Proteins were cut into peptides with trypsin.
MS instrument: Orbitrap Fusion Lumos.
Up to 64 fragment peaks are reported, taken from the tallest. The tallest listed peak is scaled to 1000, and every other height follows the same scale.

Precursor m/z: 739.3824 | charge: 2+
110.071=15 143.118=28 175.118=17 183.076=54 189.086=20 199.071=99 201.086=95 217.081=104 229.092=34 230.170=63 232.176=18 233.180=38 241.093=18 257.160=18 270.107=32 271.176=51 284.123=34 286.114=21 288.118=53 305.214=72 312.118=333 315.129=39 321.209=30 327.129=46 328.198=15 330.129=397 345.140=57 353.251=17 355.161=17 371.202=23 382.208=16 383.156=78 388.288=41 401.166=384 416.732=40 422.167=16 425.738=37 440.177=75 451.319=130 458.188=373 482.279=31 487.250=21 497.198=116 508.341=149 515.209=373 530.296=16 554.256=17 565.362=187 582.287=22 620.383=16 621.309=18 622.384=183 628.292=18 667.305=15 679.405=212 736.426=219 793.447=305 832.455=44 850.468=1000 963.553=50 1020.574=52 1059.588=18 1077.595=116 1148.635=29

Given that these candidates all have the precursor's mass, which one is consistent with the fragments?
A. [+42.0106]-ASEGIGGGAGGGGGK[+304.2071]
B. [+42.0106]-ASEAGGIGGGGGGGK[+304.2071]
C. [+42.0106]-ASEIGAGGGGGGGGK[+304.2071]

B
Matched b and y ions: 9 for A, 20 for B and 13 for C.

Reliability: very high, 99%
Labelled peaks: [(183.076, "b2-H2O"), (189.086, "int. SE-CO"), (199.071, "int. SE-H2O"), (201.086, "b2"), (217.081, "int. SE"), (229.092, "int. GGGG"), (270.107, "int. SEA-H2O"), (288.118, "int. SEA"), (305.214, "tag ion"), (312.118, "b3-H2O"), (315.129, "int. EAGG"), (330.129, "b3"), (345.140, "int. SEAG"), (383.156, "b4-H2O"), (401.166, "b4"), (425.738, "y8^2+"), (440.177, "b5-H2O"), (451.319, "y1"), (458.188, "b5"), (482.279, "y9^2+"), (497.198, "b6-H2O"), (508.341, "y2"), (515.209, "b6"), (565.362, "y3"), (622.384, "y4"), (628.292, "b7"), (667.305, "b8-H2O"), (679.405, "y5"), (736.426, "y6"), (793.447, "y7"), (850.468, "y8"), (963.553, "y9"), (1020.574, "y10"), (1077.595, "y11"), (1148.635, "y12")]